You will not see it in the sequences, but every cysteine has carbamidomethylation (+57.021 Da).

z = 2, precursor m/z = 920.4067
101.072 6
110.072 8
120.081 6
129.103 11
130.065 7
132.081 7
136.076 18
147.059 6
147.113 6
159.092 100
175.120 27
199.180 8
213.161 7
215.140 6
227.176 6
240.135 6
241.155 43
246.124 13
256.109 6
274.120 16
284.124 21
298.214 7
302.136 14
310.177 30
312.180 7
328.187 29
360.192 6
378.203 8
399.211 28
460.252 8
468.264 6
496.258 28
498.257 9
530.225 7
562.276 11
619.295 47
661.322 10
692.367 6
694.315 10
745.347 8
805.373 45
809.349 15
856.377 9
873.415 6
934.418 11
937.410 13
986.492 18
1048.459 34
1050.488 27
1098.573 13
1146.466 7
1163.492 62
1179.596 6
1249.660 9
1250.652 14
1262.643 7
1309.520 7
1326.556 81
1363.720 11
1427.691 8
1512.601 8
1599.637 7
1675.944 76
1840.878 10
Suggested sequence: [+27.9949]-IVSWYDNEWGYSHR
Assignment confidence: probable
Modified residues: formylation on the N-terminus
Formula: C85H110N22O25
Bonds covered: 12 of 13
From protein: Glyceraldehyde-3-phosphate dehydrogenase, glycosomal (P22512)
Protein positions: 329-342
Taxon: Trypanosoma brucei
Observed mass: 1838.799 Da
Stretches of unproven order: I1-V2
What each peak is: immonium H 110.072 | immonium Y 136.076 | immonium W 159.092 | y1 175.120 | a2 213.161 | b2 241.155 | SW-CO internal 246.124 | SW-H2O internal 256.109 | SW internal 274.120 | b3-H2O 310.177 | y2 312.180 | b3 328.187 | y3 399.211 | b4-H2O 496.258 | y4 562.276 | y5 619.295 | y6 805.373 | y7 934.418 | y8 1048.459 | y9-NH3 1146.466 | y9 1163.492 | y10-NH3 1309.520 | y10 1326.556

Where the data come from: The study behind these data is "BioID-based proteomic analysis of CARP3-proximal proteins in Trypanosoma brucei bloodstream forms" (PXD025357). Species: Trypanosoma brucei. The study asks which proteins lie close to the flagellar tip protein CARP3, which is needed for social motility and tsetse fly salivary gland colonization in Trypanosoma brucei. Sample conditions: material: cells; time: bloodstream form. The protease used was trypsin. Note that the instrument was Q Exactive. Charge deconvolution was applied to those fragments whose charge was readable.